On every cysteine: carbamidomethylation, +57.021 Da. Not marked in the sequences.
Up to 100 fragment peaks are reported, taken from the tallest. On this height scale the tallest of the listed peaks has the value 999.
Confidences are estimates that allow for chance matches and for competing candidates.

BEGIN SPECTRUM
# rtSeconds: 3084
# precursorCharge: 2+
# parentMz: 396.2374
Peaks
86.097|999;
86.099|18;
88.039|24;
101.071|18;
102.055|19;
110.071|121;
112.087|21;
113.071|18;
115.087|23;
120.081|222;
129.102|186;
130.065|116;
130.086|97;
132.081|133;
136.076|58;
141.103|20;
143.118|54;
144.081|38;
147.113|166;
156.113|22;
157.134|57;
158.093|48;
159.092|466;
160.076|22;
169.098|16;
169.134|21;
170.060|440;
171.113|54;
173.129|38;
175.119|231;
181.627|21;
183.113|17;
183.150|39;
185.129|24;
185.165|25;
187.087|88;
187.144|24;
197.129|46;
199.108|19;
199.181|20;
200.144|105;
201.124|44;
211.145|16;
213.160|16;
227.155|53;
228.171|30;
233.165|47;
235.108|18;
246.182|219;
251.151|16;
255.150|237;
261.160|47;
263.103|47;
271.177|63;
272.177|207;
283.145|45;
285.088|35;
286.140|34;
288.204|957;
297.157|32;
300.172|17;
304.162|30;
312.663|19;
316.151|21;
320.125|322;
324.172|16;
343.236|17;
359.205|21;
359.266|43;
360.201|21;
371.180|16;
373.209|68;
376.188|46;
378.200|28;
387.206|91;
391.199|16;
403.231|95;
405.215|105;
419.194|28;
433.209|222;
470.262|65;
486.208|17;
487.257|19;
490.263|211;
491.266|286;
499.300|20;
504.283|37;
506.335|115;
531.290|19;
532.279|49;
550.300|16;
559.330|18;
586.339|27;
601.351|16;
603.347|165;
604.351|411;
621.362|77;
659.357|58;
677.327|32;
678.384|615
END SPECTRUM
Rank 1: IGDFIVK (confident, 99%)
Modifications: none
Formula: C38H62N8O10
Precursor mass error: +1.7 ppm
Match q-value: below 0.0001
Protein's organism: Cricetulus griseus
Precursor neutral mass: 790.460 Da
Order not fixed by the main ion series: none
Marked peaks:
ion	m/z
immonium L/I	86.10
immonium D	88.04
immonium F	120.08
y1-H2O+	129.10
y1-NH3+	130.09
a2+	143.12
y1+	147.11
b2+	171.11
y2-H2O+	228.17
y2+	246.18
b3+	286.14
int. GDF	320.13
y3+	359.27
int. DFI	376.19
a4+	405.22
b4+	433.21
y4+	506.34
y5-H2O+	603.35
y5+	621.36
y6+	678.38

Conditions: Organism: Cricetulus griseus. Sample details: strain: CHO-K1GS (non-antibody producing); material: cell pellet; medium: CD FortiCHO with 4 mM L-glutamine; treatment: cycloheximide before harvest; dose: 100 µg/ml for 5 min; time: 96 h (exponential phase). Proteins were cut into peptides with trypsin. Note that the data were acquired on Orbitrap Eclipse with HCD fragmentation.